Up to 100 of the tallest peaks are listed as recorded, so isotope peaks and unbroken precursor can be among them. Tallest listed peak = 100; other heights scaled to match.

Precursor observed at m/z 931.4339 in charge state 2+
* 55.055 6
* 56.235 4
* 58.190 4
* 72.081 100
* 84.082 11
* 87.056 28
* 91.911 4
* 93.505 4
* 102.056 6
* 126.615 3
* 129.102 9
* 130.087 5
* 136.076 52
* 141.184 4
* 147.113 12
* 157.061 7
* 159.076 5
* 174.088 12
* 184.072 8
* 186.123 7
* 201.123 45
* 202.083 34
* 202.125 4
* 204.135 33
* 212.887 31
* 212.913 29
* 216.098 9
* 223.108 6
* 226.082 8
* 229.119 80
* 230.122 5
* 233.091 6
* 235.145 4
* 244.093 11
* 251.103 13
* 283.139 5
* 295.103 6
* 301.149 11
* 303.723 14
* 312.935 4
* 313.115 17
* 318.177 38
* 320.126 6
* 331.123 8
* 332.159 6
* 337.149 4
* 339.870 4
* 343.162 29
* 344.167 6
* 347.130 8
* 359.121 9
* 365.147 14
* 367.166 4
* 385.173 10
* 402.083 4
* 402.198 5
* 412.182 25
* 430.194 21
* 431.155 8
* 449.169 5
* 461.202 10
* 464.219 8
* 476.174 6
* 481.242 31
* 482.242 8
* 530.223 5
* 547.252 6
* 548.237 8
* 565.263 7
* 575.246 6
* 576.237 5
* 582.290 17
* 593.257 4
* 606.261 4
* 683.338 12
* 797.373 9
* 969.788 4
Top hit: VENSYSATNVNTTYNGK
P(correct): 99%
Also possible: none close
Molecular formula: C78H120N22O31
Monoisotopic mass: 1860.8490 Da
Error: +2.3 ppm
Explained intensity: 76%
Bonds covered: 11 of 16
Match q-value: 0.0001
Measured neutral mass: 1860.853 Da
Residues the ladder does not order: V1-E2, S6-V10
Peaks accounted for: 72.081 = immonium V | 84.082 = immonium K-NH3 | 87.056 = immonium N | 102.056 = immonium E | 129.102 = y1-H2O | 130.087 = y1-NH3 | 136.076 = immonium Y | 147.113 = y1 | 159.076 = internal SA | 174.088 = internal NS-CO | 184.072 = internal NS-H2O | 186.123 = y2-H2O | 201.123 = a2 | 202.083 = internal NS | 202.125 = a2 iso1 | 204.135 = y2 | 216.098 = internal TN | 223.108 = internal SY-CO | 226.082 = internal EN-H2O | 229.119 = b2 | 230.122 = b2 iso1 | 233.091 = internal SY-H2O | 244.093 = internal EN | 251.103 = internal SY | 301.149 = y3-NH3 | 313.115 = internal ENS-H2O | 318.177 = y3 | 331.123 = internal ENS | 343.162 = b3 | 344.167 = b3 iso1 | 365.147 = internal NSY | 402.198 = a4 | 412.182 = b4-H2O | 430.194 = b4 | 464.219 = y4-NH3 | 481.242 = y4 | 482.242 = y4 iso1 | 565.263 = y5-NH3 | 575.246 = b5-H2O | 582.290 = y5 | 593.257 = b5 | 683.338 = y6 | 797.373 = y7

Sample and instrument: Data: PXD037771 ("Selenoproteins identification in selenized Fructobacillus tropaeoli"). Species sampled: Fructobacillus tropaeoli. Sample details: strain: CRL 2034; material: cell-free extract; medium: MRSf; time: 24 h growth; extract: size-exclusion chromatography selenium peak fraction, trypsin digest. The digesting enzyme was trypsin. Acquisition details: instrument Q Exactive HF, fragmentation HCD.